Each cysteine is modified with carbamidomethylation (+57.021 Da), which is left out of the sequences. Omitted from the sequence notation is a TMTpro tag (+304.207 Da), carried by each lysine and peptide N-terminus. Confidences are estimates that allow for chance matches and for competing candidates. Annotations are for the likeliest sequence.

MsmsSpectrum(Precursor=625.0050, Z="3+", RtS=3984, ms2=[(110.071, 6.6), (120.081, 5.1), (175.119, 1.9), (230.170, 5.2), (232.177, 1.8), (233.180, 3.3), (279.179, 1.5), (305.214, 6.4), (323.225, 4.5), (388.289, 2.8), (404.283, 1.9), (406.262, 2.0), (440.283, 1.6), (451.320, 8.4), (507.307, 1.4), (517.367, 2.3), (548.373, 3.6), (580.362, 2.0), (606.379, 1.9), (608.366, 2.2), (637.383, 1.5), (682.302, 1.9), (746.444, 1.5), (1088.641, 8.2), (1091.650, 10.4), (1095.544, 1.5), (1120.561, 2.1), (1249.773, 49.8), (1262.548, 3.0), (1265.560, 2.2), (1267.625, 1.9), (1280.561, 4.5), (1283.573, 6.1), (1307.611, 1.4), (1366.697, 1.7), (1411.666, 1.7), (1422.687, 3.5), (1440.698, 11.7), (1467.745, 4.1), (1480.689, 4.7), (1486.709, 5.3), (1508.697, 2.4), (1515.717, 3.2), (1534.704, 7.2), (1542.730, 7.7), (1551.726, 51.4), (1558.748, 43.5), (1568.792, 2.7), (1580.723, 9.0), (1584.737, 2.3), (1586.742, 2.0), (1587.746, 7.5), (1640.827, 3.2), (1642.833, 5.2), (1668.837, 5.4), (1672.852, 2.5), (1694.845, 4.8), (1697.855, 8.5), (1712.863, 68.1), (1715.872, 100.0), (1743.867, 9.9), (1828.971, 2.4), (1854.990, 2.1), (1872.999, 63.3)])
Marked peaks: nothing assigned
Likeliest peptide: unidentified
Neutral mass: 1871.993 Da

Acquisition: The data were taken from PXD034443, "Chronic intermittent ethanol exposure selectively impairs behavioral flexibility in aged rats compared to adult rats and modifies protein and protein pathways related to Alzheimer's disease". The biological material was derived from Rattus norvegicus. Experimental condition: material: hippocampus; time: aged (70 weeks old at start); tmt mix: ethanol gavage and water gavage rats; fraction: 10. Proteins were cut into peptides with trypsin. Analysis was carried out on Q Exactive HF.